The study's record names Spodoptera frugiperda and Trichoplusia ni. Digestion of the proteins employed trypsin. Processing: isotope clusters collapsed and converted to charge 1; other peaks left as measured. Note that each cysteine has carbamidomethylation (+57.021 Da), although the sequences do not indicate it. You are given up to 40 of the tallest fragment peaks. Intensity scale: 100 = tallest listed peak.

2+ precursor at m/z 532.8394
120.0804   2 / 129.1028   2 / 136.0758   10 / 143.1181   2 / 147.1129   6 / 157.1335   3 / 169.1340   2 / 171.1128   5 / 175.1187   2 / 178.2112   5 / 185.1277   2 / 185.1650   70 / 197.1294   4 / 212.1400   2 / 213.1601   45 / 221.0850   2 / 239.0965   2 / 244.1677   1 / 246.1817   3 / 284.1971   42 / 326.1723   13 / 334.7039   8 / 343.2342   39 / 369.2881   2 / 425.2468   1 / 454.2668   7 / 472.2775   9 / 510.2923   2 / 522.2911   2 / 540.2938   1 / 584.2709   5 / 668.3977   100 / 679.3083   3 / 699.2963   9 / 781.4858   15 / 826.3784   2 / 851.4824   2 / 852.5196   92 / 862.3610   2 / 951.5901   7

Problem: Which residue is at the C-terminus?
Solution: Residue: lysine (K).

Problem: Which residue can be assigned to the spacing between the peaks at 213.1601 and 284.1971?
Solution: A residue mass of 71.0371, that of alanine (A), matches the observed gap of 71.0370.

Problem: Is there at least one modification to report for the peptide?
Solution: None to report.

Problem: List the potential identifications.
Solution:
1. LVALPVEPVK: 0.99

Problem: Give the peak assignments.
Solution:
- 668.3977: y6+
- 852.5196: y8+
- 185.1650: a2+
- 213.1601: b2+
- 284.1971: b3+
- 343.2342: y3+
- 781.4858: y7+
- 326.1723: PVE internal
- 472.2775: y4+
- 334.7039: y6++
- 454.2668: y4-H2O+
- 951.5901: y9+
- 147.1129: y1+
- 171.1128: VA internal
- 197.1294: PV internal
- 246.1817: y2+
- 157.1335: AL-CO internal
- 143.1181: VA-CO internal
- 522.2911: PVEPV internal
- 169.1340: PV-CO internal
- 185.1277: AL internal
- 129.1028: y1-H2O+

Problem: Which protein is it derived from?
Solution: Protein Red (LOC113494333, A0A7E5VJI1, Trichoplusia ni), residues 183 to 192.

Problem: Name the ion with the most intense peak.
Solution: The annotation at m/z 668.3977 is y6+, which stands for the last 6 residues (PVEPVK), charge 1+.